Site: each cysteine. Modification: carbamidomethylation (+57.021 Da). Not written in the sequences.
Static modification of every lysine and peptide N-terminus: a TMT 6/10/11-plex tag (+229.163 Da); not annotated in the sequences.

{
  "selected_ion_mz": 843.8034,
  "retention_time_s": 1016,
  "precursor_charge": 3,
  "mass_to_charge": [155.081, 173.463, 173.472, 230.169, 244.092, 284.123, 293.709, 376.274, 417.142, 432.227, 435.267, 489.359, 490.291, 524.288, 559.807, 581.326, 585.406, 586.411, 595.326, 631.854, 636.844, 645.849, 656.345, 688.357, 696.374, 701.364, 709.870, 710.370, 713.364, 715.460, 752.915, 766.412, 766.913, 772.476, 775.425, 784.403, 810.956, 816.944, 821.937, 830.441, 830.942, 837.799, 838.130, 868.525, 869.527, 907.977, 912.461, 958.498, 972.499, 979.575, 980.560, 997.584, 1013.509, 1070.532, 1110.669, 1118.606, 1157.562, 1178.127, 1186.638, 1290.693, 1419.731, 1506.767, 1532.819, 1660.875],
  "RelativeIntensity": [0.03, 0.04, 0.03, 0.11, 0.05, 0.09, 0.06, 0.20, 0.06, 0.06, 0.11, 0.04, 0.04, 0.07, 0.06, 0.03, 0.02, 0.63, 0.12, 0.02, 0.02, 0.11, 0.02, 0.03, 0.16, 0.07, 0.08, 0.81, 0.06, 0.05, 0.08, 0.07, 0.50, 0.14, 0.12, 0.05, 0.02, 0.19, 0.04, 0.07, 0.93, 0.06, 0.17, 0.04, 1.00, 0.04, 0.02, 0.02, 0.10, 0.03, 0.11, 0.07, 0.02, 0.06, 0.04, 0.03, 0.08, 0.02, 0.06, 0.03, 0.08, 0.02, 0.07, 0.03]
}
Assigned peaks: 376.27 is y1; 489.36 is y2; 586.41 is y3; 293.71 is y3 2+; 715.46 is y4; 772.48 is y5; 869.53 is y6; 435.27 is y6 2+; 997.58 is y7; 1110.67 is y8; 432.23 is b2; 524.29 is b5 2+; 1118.61 is b6; 559.81 is b6 2+; 595.33 is b7 2+; 1290.69 is b8; 645.85 is b8 2+; 1419.73 is b9; 710.37 is b9 2+; 1532.82 is b10; 766.91 is b10 2+; 1660.88 is b11; 830.94 is b11 2+; 907.98 is b13 2+; 972.50 is b14 2+; 979.58 is y7-H2O; 980.56 is y7-NH3; 490.29 is y7-H2O 2+; 636.84 is b8-H2O 2+; 701.36 is b9-H2O 2+; 821.94 is b11-H2O 2+; 837.80 is prec-H2O 3+; 838.13 is prec-NH3 3+; 155.08 is int. PG; 284.12 is int. PGE; 230.17 is intact tag
Interpretation: SDEKEAATEIQPGEPIK (0.99)
PTMs: only the fixed ones
Chemical formula: C102[13C]12H188N23[15N]3O37
Monoisotopic mass: 2528.3942 Da
Explained intensity: 80%
Bond coverage: 13 of 16
Protein: Putative curved DNA-binding protein (CTHT_0023380, G0S4S7)
Species: Chaetomium thermophilum
Measured neutral mass: 2528.388 Da

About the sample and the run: This sample is of Thermochaetoides thermophila origin. Sample conditions: strain: CGMCC 3.17990; material: mycelium; medium: CCM medium; time: 3 days growth; temperature: 30, 50 and 55 °C mixed in one TMT set; fraction: 5. Digest: trypsin. How were the spectra acquired? On Q Exactive Plus, using HCD.